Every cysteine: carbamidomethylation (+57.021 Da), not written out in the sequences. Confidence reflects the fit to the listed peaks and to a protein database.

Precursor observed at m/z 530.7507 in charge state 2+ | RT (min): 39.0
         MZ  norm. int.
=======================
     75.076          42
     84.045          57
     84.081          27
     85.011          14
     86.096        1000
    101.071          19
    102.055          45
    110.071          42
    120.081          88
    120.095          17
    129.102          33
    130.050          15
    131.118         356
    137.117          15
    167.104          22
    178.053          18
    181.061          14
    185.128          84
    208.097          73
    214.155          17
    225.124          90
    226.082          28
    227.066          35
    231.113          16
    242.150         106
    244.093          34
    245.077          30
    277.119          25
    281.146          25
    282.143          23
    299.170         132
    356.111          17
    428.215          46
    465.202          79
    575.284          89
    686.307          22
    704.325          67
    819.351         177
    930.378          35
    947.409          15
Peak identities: 185.13 (y1 +R(+10.01)); 299.17 (y2 +N); 428.22 (y3 +E); 575.28 (y4 +F); 704.33 (y5 +E); 819.35 (y6 +D); 947.41 (y7 +Q); 242.15 (b2 +LQ); 282.14 (y2-NH3); 686.31 (y5-H2O); 930.38 (y7-NH3); 465.20 (y7-H2O++); 225.12 (b2-NH3); 214.16 (a2); 227.07 (internal DE-H2O); 244.09 (internal QD); 245.08 (internal DE); 277.12 (internal EF); 84.05 (Imm-E-H2O); 86.10 (Imm-L/I); 101.07 (Imm-Q); 102.06 (Imm-E); 120.08 (Imm-F)
Ranked matches:
  LQDEFENR(+10.01) (confidence 0.99)
Modifications: a heavy SILAC label on R8; Theoretical neutral mass: 1059.4861 Da; Cleavages seen: 7 of 7; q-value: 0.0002; From protein: Eukaryotic translation initiation factor 4 gamma 2 (EIF4G2, P78344); Measured neutral mass: 1059.487 Da; Order not fixed by the main ion series: none

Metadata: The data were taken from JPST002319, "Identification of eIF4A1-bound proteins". This sample is of Homo sapiens origin. The study identifies proteins bound to the translation initiation factor eIF4A1 in HEK293 cells. Lysates from unlabelled naive cells and heavy-labelled cells expressing SBP-tagged eIF4A1 were subjected to streptavidin pulldown and pooled for a single SILAC LC-MS/MS analysis. Sample details: strain: HEK293; material: cells; extract: streptavidin pulldown; silac mix: light naive cells vs heavy SBP-tagged eIF4A1-expressing cells. The protease used was trypsin. Instrument used: Q Exactive.